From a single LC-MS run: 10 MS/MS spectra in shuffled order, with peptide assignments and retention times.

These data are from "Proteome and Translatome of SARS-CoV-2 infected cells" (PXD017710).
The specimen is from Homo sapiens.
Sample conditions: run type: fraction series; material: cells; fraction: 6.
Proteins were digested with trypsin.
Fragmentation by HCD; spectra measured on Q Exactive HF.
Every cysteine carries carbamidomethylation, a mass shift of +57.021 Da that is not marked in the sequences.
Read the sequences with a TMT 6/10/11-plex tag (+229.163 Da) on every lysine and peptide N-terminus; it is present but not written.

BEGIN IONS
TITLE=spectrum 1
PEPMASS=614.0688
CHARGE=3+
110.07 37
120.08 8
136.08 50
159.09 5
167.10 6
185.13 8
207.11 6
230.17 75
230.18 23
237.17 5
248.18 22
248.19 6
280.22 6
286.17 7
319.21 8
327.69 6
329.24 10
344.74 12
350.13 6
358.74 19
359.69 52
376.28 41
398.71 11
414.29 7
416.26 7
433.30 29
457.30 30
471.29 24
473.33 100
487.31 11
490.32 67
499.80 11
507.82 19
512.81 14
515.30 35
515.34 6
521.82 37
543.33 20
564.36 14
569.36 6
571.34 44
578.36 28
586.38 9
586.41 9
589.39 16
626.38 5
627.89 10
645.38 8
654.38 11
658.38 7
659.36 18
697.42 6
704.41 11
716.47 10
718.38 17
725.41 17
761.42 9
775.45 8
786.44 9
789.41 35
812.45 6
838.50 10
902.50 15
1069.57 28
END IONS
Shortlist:
1. KEPQTLVIPK (prob. 0.99)
Peak annotations:
376.28 → y1
473.33 → y2
237.17 → y2²⁺
586.41 → y3
716.47 → b2
358.74 → b2²⁺
471.29 → b4²⁺
521.82 → b5²⁺
578.36 → b6²⁺
627.89 → b7²⁺
512.81 → b5-H2O²⁺
569.36 → b6-H2O²⁺
230.17 → whole tag
Recorded at 65.1 min

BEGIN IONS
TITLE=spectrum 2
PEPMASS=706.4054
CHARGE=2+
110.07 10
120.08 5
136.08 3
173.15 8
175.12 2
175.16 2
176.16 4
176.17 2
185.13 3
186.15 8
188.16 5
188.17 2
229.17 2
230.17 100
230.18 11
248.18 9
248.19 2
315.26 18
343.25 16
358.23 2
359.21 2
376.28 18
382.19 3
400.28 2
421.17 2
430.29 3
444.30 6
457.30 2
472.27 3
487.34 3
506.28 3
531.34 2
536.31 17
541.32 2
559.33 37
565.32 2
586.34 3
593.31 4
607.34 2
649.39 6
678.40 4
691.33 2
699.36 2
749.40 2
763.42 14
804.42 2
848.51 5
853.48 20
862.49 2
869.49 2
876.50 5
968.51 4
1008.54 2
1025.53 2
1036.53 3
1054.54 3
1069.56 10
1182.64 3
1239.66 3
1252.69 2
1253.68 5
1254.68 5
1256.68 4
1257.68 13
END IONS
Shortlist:
1. LTDFGLCK (prob. 0.90)
2. ITDFGLCK (prob. 0.05)
Peak annotations (first sequence):
376.28 → y1
536.31 → y2
649.39 → y3
853.48 → y5
968.51 → y6
1069.56 → y7
343.25 → b1
444.30 → b2
559.33 → b3
763.42 → b5
876.50 → b6
1036.53 → b7
541.32 → b3-H2O
315.26 → a1
531.34 → a3
848.51 → a6
1008.54 → a7
421.17 → int. TDFG
120.08 → F immonium
230.17 → whole tag
Recorded at 86.5 min

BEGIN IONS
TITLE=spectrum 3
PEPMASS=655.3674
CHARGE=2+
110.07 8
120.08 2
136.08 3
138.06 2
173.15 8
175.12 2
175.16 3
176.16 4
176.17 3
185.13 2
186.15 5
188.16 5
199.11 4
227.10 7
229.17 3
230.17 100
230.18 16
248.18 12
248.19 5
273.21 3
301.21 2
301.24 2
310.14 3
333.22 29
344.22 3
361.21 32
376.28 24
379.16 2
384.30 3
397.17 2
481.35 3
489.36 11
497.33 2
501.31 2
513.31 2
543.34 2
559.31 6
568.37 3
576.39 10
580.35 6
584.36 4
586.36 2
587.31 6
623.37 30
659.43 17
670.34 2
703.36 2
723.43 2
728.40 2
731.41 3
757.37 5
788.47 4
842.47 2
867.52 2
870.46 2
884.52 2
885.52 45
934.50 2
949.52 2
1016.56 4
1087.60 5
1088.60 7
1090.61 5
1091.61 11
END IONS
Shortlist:
1. MPEM[Oxidation]SIK (prob. 0.99)
Peak annotations:
376.28 → y1
489.36 → y2
576.39 → y3
723.43 → y4
949.52 → y6
361.21 → b1
587.31 → b3
659.43 → y4-CH4SO
788.47 → y5-CH4SO
885.52 → y6-CH4SO
670.34 → b4-CH4SO
757.37 → b5-CH4SO
870.46 → b6-CH4SO
333.22 → a1
559.31 → a3
623.37 → prec-CH4SO²⁺
230.17 → whole tag
Recorded at 46.1 min

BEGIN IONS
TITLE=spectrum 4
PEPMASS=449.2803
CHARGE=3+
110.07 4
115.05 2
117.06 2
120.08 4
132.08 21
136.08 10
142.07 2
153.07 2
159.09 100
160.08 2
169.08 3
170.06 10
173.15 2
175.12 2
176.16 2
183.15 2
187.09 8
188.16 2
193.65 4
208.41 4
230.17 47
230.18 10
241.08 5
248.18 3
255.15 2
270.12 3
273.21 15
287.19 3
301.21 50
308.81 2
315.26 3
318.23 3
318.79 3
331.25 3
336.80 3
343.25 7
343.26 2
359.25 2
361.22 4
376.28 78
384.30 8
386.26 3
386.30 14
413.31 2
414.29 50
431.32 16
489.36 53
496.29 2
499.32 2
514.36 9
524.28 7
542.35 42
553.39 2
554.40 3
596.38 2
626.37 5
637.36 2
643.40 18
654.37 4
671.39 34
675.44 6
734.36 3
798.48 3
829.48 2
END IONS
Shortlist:
1. AIQEWLK (prob. 0.99)
Peak annotations:
376.28 → y1
489.36 → y2
675.44 → y3
301.21 → b1
414.29 → b2
542.35 → b3
671.39 → b4
359.25 → y1-NH3
654.37 → b4-NH3
273.21 → a1
386.30 → a2
514.36 → a3
643.40 → a4
159.09 → W immonium
230.17 → whole tag
Recorded at 87.0 min

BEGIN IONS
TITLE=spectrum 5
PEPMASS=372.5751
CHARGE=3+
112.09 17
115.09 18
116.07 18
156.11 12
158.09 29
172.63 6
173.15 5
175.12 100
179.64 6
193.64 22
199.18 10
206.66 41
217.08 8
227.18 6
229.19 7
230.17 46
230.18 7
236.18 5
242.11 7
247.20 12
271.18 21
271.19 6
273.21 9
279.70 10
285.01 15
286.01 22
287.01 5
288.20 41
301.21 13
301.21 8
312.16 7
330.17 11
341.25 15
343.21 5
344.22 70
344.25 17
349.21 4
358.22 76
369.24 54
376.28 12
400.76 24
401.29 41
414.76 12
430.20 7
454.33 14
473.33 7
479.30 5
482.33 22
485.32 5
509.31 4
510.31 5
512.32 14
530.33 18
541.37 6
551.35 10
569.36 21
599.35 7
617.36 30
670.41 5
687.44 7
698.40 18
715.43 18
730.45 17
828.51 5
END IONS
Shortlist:
1. RLSELLR (prob. 0.99)
Peak annotations:
175.12 → y1
288.20 → y2
401.29 → y3
530.33 → y4
617.36 → y5
730.45 → y6
193.64 → b1²⁺
715.43 → b4
358.22 → b4²⁺
828.51 → b5
414.76 → b5²⁺
158.09 → y1-NH3
271.18 → y2-NH3
512.32 → y4-H2O
599.35 → y5-H2O
482.33 → b2-NH3
569.36 → b3-NH3
698.40 → b4-NH3
349.21 → b4-H2O²⁺
687.44 → a4
199.18 → int. LL-CO
217.08 → int. SE
227.18 → int. LL
312.16 → int. LSE-H2O
330.17 → int. LSE
112.09 → R-NH3 immonium
230.17 → whole tag
Recorded at 45.6 min

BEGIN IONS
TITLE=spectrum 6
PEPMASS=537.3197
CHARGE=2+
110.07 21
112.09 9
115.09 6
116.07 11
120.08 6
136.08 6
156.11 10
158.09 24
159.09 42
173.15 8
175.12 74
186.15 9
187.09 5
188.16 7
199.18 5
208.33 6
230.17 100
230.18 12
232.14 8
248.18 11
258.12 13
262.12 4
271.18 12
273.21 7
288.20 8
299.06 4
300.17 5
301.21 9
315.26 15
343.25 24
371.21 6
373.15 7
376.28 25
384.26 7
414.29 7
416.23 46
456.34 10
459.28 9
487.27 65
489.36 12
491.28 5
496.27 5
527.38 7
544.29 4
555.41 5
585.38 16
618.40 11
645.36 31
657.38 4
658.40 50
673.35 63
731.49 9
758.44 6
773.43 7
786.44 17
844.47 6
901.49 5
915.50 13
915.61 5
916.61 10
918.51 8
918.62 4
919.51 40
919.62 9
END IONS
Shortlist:
1. ADAWLLR (prob. 0.99)
Peak annotations:
175.12 → y1
288.20 → y2
658.40 → y5
773.43 → y6
301.21 → b1
416.23 → b2
487.27 → b3
673.35 → b4
786.44 → b5
158.09 → y1-NH3
271.18 → y2-NH3
384.26 → y3-NH3
273.21 → a1
459.28 → a3
645.36 → a4
758.44 → a5
258.12 → int. AW
300.17 → int. WL
371.21 → int. AWL
373.15 → int. DAW
112.09 → R-NH3 immonium
159.09 → W immonium
230.17 → whole tag
Recorded at 75.1 min

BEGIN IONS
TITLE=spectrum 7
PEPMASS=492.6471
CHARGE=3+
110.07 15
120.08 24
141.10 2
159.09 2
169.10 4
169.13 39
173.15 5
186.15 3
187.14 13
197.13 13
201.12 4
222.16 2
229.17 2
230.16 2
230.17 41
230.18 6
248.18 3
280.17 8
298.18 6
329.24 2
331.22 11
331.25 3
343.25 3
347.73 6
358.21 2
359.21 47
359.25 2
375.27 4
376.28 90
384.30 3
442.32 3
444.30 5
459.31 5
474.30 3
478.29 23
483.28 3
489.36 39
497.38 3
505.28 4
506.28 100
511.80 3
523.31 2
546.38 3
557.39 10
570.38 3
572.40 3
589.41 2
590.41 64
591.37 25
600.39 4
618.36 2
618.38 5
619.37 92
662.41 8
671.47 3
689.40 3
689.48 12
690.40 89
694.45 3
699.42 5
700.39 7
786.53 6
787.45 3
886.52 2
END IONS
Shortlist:
1. EFIAPVTLK (prob. 0.99)
Peak annotations:
376.28 → y1
489.36 → y2
590.41 → y3
689.48 → y4
786.53 → y5
359.21 → b1
506.28 → b2
619.37 → b3
690.40 → b4
787.45 → b5
886.52 → b6
359.25 → y1-NH3
572.40 → y3-H2O
671.47 → y4-H2O
331.22 → a1
478.29 → a2
591.37 → a3
662.41 → a4
141.10 → int. AP-CO
169.10 → int. AP
169.13 → int. PV-CO
197.13 → int. PV
201.12 → int. VT
280.17 → int. PVT-H2O
298.18 → int. PVT
120.08 → F immonium
230.17 → whole tag
Recorded at 98.9 min

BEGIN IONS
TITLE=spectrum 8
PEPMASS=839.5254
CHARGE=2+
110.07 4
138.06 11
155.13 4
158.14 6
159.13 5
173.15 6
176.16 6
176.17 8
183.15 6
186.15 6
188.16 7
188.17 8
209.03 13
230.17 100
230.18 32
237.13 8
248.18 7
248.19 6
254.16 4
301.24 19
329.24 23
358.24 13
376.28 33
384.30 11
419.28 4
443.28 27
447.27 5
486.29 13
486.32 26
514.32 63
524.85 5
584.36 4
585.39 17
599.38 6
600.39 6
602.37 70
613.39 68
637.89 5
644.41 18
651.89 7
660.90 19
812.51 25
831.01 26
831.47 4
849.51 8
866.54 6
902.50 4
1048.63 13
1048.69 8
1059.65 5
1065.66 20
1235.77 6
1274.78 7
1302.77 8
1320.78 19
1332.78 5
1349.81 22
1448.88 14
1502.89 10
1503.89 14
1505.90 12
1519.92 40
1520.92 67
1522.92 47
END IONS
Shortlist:
1. VNAVPRPIPEK (prob. 0.99)
Peak annotations:
376.28 → y1
602.37 → y3
812.51 → y5
1065.66 → y7
1235.77 → y9
1349.81 → y10
329.24 → b1
443.28 → b2
514.32 → b3
613.39 → b4
866.54 → b6
1302.77 → b10
651.89 → b10²⁺
584.36 → y3-H2O
1048.63 → y7-NH3
1332.78 → y10-NH3
849.51 → b6-NH3
1059.65 → b8-NH3
301.24 → a1
486.32 → a3
585.39 → a4
1274.78 → a10
831.01 → prec-NH3²⁺
254.16 → int. PR
230.17 → whole tag
Recorded at 53.1 min

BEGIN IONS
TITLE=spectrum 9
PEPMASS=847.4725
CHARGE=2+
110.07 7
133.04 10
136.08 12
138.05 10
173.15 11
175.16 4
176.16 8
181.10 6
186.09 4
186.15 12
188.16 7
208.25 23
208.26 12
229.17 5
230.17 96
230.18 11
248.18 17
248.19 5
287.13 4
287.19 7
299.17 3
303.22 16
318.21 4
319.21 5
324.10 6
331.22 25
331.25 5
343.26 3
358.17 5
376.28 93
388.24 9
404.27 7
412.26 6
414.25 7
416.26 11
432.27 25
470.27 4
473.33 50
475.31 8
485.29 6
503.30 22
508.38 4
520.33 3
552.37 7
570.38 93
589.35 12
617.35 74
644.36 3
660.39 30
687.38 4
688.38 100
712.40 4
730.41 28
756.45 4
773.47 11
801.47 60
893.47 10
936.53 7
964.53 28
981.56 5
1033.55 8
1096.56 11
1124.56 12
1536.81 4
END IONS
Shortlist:
1. TTANAIYCPPK (prob. 0.99)
Peak annotations:
376.28 → y1
473.33 → y2
570.38 → y3
730.41 → y4
893.47 → y5
331.22 → b1
432.27 → b2
503.30 → b3
617.35 → b4
688.38 → b5
801.47 → b6
964.53 → b7
1124.56 → b8
552.37 → y3-H2O
712.40 → y4-H2O
414.25 → b2-H2O
485.29 → b3-H2O
303.22 → a1
404.27 → a2
475.31 → a3
589.35 → a4
660.39 → a5
773.47 → a6
936.53 → a7
1096.56 → a8
186.09 → int. AN
287.13 → int. TAN
299.17 → int. NAI
324.10 → int. YC
358.17 → int. TANA
133.04 → C(cam) immonium
136.08 → Y immonium
230.17 → whole tag
Recorded at 52.9 min

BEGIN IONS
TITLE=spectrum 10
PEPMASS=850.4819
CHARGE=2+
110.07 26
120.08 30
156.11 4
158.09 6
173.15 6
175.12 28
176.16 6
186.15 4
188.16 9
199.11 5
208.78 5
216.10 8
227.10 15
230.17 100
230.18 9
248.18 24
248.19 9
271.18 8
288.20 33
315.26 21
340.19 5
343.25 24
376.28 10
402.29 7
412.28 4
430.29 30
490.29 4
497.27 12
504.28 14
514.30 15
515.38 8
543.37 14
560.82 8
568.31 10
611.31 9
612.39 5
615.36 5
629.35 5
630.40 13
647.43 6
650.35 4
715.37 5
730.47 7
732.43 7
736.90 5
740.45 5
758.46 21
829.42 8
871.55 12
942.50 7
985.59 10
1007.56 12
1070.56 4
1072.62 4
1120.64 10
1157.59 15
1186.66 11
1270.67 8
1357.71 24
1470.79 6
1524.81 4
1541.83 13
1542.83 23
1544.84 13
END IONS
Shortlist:
1. LSLSQLNSNPELR (prob. 0.99)
Peak annotations:
175.12 → y1
288.20 → y2
514.30 → y4
715.37 → y6
829.42 → y7
942.50 → y8
1070.56 → y9
1157.59 → y10
1270.67 → y11
1357.71 → y12
343.25 → b1
430.29 → b2
543.37 → b3
630.40 → b4
758.46 → b5
871.55 → b6
985.59 → b7
1072.62 → b8
1186.66 → b9
158.09 → y1-NH3
271.18 → y2-NH3
497.27 → y4-NH3
611.31 → y5-NH3
412.28 → b2-H2O
612.39 → b4-H2O
740.45 → b5-H2O
315.26 → a1
402.29 → a2
515.38 → a3
730.47 → a5
199.11 → int. PE-CO
216.10 → int. SQ
227.10 → int. PE
340.19 → int. PEL
230.17 → whole tag
Recorded at 81.3 min